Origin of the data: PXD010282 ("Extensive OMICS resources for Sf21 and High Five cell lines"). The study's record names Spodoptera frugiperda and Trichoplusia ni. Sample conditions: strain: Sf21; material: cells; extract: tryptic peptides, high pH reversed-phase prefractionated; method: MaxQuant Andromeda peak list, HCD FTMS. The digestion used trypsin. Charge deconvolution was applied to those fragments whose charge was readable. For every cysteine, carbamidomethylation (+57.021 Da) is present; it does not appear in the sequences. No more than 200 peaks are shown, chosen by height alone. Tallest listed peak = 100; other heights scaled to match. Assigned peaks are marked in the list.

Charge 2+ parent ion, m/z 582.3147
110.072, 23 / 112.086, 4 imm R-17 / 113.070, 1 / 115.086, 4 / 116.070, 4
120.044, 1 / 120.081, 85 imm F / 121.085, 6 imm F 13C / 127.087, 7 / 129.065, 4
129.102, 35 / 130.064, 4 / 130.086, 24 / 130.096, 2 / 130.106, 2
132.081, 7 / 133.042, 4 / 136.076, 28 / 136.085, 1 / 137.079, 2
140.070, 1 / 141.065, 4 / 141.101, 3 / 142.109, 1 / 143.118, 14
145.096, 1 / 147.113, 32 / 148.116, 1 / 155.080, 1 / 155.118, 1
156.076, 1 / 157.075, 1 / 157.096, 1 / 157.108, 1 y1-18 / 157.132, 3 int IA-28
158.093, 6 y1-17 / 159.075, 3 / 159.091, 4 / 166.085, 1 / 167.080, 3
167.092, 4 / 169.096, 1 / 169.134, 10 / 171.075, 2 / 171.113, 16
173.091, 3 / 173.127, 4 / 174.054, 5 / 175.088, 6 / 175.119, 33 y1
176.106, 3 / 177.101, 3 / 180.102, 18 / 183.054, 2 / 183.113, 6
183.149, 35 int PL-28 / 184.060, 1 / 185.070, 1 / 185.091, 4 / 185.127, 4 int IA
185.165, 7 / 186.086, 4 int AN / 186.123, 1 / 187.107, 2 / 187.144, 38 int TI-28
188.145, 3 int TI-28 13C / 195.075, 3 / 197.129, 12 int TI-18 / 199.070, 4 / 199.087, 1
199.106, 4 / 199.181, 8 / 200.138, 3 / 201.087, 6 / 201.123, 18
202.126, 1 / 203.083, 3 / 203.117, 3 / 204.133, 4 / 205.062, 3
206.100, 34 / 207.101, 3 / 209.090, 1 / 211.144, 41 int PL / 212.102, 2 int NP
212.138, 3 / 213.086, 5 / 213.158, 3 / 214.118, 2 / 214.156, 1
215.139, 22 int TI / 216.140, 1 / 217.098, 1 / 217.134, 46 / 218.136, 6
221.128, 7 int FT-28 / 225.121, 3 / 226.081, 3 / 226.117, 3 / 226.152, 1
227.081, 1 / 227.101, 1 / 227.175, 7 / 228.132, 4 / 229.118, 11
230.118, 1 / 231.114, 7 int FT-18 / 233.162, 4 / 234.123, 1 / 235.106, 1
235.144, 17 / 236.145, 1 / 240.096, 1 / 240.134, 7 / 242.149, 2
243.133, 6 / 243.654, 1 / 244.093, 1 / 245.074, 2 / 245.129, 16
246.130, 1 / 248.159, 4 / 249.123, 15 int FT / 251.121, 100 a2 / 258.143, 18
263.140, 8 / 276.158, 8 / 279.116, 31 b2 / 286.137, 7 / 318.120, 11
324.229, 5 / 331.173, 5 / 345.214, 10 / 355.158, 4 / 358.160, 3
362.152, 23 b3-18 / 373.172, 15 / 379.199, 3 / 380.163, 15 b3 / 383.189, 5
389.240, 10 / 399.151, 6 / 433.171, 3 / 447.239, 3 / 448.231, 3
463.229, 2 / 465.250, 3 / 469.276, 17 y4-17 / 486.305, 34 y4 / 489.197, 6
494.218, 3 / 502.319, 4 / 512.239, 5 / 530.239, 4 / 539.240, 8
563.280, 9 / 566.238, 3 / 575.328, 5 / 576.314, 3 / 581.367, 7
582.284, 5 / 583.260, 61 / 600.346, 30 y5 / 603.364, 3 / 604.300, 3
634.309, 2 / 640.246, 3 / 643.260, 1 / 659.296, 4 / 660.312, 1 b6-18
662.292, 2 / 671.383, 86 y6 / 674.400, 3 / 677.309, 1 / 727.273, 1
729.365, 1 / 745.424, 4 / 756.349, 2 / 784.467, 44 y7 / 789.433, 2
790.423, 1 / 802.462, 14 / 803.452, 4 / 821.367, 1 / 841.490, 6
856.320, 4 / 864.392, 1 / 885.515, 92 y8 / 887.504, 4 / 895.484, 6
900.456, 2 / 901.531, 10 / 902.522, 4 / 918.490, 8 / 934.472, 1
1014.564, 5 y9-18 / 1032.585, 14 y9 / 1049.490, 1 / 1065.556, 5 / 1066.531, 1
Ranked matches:
1. MFTIANPLTR | 99%
Modifications: none | Chemical formula: C52H86N14O14S | Mass error: -1.7 ppm | Matched intensity: 46% | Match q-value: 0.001 | Protein's organism: Spodoptera frugiperda | Neutral mass: 1162.615 Da | Order not shown by the fragments: P7-T9